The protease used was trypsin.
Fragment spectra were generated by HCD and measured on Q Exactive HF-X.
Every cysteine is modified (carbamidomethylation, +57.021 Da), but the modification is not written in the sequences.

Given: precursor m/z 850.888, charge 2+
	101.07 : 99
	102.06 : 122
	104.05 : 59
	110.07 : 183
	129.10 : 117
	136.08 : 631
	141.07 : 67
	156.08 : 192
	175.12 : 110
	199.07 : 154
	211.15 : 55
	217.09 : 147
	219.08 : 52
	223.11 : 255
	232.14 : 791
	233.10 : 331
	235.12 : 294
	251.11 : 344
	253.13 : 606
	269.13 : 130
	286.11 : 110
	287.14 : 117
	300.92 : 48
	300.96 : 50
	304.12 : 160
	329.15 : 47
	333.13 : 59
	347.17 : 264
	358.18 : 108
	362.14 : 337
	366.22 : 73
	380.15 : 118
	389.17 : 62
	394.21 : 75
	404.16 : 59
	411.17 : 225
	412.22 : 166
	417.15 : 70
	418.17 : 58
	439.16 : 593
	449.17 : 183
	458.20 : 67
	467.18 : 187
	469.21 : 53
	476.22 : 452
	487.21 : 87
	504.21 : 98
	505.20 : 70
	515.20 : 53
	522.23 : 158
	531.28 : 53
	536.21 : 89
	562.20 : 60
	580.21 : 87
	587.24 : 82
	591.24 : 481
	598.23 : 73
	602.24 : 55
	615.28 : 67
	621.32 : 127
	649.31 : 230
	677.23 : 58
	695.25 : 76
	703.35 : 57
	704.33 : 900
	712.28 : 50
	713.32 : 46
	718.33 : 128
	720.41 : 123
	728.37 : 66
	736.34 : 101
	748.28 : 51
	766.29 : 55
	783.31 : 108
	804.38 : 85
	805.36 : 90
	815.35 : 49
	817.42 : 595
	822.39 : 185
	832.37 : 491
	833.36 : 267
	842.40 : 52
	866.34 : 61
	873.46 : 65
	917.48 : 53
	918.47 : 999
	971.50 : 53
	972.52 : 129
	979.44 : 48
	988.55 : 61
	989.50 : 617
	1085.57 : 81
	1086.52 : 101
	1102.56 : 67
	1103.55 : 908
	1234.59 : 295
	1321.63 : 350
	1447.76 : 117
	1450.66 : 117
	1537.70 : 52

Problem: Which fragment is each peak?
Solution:
E immonium: 102.06
M immonium: 104.05
Y immonium: 136.08
y(1)+: 175.12
int. SE-H2O: 199.07
int. SE: 217.09
int. SM: 219.08
a(2)+: 223.11
y(2)+: 232.14
b(2)-H2O+: 233.10
b(2)+: 251.11
int. NAT-H2O: 269.13
int. SES-H2O: 286.11
int. NAT: 287.14
int. SES: 304.12
int. SMN: 333.13
y(3)+: 347.17
b(3)-H2O+: 362.14
b(3)+: 380.15
int. SMNA: 404.16
b(4)-H2O+: 449.17
b(4)+: 467.18
y(4)+: 476.22
b(5)-H2O+: 580.21
y(5)+: 591.24
b(5)+: 598.23
b(6)-NH3+: 695.25
y(6)+: 704.33
b(7)-NH3+: 766.29
b(7)+: 783.31
y(7)+: 817.42
b(8)-H2O+: 866.34
y(8)+: 918.47
y(9)-H2O+: 971.50
y(9)+: 989.50
y(10)-NH3+: 1086.52
y(10)+: 1103.55
y(11)+: 1234.59
y(12)+: 1321.63
y(13)+: 1450.66
y(14)+: 1537.70

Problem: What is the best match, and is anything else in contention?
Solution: YSESMNATILDEN[Deamidated]GR
Match confidence: near certain, 99%
Not ruled out: nothing close

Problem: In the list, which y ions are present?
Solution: y1, y2, y3, y4, y5, y6, y7, y8, y9, y10, y11, y12, y13 and y14.

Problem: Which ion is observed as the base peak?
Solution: At m/z 918.47: y(8)+, corresponding to the last 8 residues (TILDENGR), charge 1+.

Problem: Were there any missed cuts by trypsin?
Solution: No missed cleavages.